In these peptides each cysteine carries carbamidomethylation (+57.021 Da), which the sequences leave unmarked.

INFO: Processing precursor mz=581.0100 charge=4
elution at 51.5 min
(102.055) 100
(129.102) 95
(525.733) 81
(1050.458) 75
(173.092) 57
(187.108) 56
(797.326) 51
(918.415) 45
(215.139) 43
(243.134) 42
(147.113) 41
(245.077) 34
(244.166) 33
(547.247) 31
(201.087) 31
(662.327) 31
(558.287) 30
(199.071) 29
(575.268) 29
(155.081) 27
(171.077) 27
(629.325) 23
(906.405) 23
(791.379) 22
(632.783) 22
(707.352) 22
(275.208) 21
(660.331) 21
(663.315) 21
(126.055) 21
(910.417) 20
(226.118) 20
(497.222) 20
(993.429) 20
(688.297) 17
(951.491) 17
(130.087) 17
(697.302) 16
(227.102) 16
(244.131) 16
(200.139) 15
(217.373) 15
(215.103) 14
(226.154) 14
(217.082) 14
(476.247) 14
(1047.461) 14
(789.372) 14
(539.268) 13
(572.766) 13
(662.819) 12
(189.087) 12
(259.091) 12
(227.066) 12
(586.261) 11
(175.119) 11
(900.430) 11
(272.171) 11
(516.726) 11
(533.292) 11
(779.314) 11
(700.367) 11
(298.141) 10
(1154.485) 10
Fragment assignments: 147.113 -> y1 +K, 275.208 -> y2 +K, 533.292 -> y4 +EE, 791.379 -> y6 +EE, 906.405 -> y7 +D, 993.429 -> y8 +S, 497.222 -> y8^2, 1050.458 -> y9 +G, 525.733 -> y9^2, 575.268 -> y10^2 +V, 632.783 -> y11^2 +D, 697.302 -> y12^2 +E, 217.082 -> b2 +ES, 129.102 -> y1-H2O, 130.087 -> y1-NH3, 516.726 -> y9-H2O^2, 688.297 -> y12-H2O^2, 199.071 -> b2-H2O, 797.326 -> b7-H2O, 910.417 -> b8-H2O, 1154.485 -> b10-H2O, 102.055 -> a1, 189.087 -> a2, 187.108 -> int DV-CO, 215.103 -> int DV, 226.154 -> int KP, 227.066 -> int ED-H2O, 227.102 -> int PE, 244.131 -> int DK, 245.077 -> int ED, 259.091 -> int EE
Top hit: ESEDKPEIEDVGSDEEEEKK - 99%
Precursor error: +1.3 ppm
Share of listed intensity explained: 56%
Taxon: Homo sapiens
Neutral mass: 2320.011 Da
Probably co-isolated: IEEELGDEAR (2+), giving 175.119 -> y1, 243.134 -> b2, 547.247 -> y5, 660.331 -> y6, 789.372 -> y7, 918.415 -> y8, 1047.461 -> y9

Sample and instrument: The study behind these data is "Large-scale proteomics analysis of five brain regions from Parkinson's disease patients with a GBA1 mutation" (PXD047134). The analysed material came from Homo sapiens. The peptides come from proteins digested with trypsin. Acquisition: HCD on Q Exactive HF.